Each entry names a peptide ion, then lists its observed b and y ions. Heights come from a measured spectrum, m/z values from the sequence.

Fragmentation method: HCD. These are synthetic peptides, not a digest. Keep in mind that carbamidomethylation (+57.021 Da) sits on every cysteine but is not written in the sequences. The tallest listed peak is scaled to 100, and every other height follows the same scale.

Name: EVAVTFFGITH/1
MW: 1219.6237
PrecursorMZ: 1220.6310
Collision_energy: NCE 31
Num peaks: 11
156.077 62 y1
257.124 100 y2
300.155 53 b3
370.208 24 y3
427.230 88 y4
500.271 29 b5
574.298 58 y5
647.340 18 b6
721.367 24 y6
822.414 42 y7
851.430 22 b8

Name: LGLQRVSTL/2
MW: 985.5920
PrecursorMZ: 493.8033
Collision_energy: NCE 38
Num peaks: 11
132.102 15 y1
171.113 14 b2
233.150 14 y2
284.197 2 b3
568.357 17 b5
575.351 15 y5
703.410 42 y6
754.457 7 b7
816.494 27 y7
855.505 9 b8
873.515 100 y8

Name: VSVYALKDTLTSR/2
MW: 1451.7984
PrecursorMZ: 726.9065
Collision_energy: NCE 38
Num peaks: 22
175.119 19 y1
187.108 50 b2
262.151 7 y2
286.176 13 b3
363.199 13 y3
410.730 14 y7(2+)
449.239 4 b4
467.272 10 y8(2+)
476.283 10 y4
502.790 13 y9(2+)
520.277 4 b5
577.330 87 y5
584.322 36 y10(2+)
633.856 10 y11(2+)
677.372 18 y12(2+)
692.357 90 y6
820.452 100 y7
933.536 89 y8
1004.573 98 y9
1167.637 69 y10
1266.705 12 y11
1353.737 6 y12

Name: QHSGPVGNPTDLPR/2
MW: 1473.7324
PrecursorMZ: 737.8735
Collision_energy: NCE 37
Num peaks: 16
175.119 32 y1
266.125 24 b2
272.172 30 y2
353.157 8 b3
385.256 97 y3
410.178 2 b4
500.283 3 y4
601.330 4 y5
673.844 6 y13(2+)
698.383 55 y6
812.426 15 y7
869.448 62 y8
968.516 10 y9
1065.569 40 y10
1122.590 56 y11
1209.622 100 y12

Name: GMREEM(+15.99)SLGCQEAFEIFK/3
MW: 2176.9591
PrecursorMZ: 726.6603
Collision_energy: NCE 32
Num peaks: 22
147.113 100 y1
173.089 14 b3(2+)
294.181 94 y2
375.649 11 b6(2+)
407.265 41 y3
419.165 19 b7(2+)
475.707 14 b8(2+)
504.218 10 b9(2+)
536.308 34 y4
603.255 36 b5
671.329 9 y11(2+)
683.376 60 y5
750.291 27 b6
754.413 84 y6
837.323 80 b7
883.456 85 y7
950.407 71 b8
1007.428 64 b9
1011.515 38 y8
1167.459 13 b10
1171.545 28 y9
1228.567 72 y10

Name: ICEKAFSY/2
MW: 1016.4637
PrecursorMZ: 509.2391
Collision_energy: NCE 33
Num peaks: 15
182.081 100 y1
269.113 69 y2
274.122 22 b2
403.165 7 b3
416.182 4 y3
418.702 3 b7(2+)
452.697 6 y7(2+)
487.219 2 y4
531.260 4 b4
602.297 13 b5
615.314 29 y5
744.356 42 y6
749.365 12 b6
836.397 10 b7
904.387 69 y7

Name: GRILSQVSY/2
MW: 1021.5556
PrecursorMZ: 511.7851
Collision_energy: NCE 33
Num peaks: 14
182.081 73 y1
214.130 3 b2
264.169 2 b5(2+)
269.113 71 y2
327.214 3 b3
328.198 4 b6(2+)
368.182 2 y3
377.732 2 b7(2+)
421.248 6 b8(2+)
440.298 16 b4
527.330 12 b5
655.389 100 b6
754.457 59 b7
841.489 25 b8

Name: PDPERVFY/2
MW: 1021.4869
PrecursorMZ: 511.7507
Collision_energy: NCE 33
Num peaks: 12
182.081 8 y1
213.087 22 b2
329.150 2 y2
347.680 2 b6(2+)
405.711 17 y6(2+)
584.319 5 y4
595.283 2 b5
694.352 2 b6
713.362 6 y5
810.414 100 y6
841.420 1 b7
925.441 16 y7

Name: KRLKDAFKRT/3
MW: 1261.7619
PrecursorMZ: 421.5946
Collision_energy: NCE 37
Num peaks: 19
120.066 7 y1
263.695 7 b4(2+)
276.167 59 y2
285.203 21 b2
311.687 24 y5(2+)
321.208 12 b5(2+)
356.727 12 b6(2+)
369.201 6 y6(2+)
398.287 39 b3
404.262 100 y3
430.261 6 b7(2+)
526.382 29 b4
551.330 83 y4
567.841 9 y9(2+)
622.367 65 y5
641.409 41 b5
712.446 6 b6
737.394 32 y6
865.489 6 y7

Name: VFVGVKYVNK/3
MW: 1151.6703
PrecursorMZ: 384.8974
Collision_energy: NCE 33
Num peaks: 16
147.113 37 y1
247.144 62 b2
261.156 58 y2
326.195 11 y5(2+)
360.224 33 y3
375.729 6 y6(2+)
403.234 5 b4
404.240 36 y7(2+)
453.774 21 y8(2+)
523.287 66 y4
527.308 10 y9(2+)
651.382 57 y5
750.451 7 y6
793.461 5 b7
807.472 100 y7
906.541 9 y8

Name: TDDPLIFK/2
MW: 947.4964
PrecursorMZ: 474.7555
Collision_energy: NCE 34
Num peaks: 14
147.113 44 y1
217.082 50 b2
294.181 43 y2
309.205 9 y5(2+)
332.109 18 b3
366.718 2 y6(2+)
407.265 23 y3
429.162 5 b4
520.349 9 y4
542.246 5 b5
617.402 100 y5
655.330 2 b6
732.429 47 y6
847.456 30 y7

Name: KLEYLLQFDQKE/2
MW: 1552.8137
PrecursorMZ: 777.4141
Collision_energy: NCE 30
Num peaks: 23
148.060 11 y1
242.186 34 b2
276.155 100 y2
371.229 47 b3
380.734 3 b6(2+)
404.214 58 y3
518.297 5 b8(2+)
519.241 39 y4
534.292 29 b4
647.376 61 b5
666.309 53 y5
703.888 8 b11(2+)
760.460 61 b6
794.368 37 y6
888.519 39 b7
907.452 53 y7
1020.536 26 y8
1035.587 21 b8
1150.614 55 b9
1183.599 32 y9
1278.673 29 b10
1312.642 32 y10
1425.726 5 y11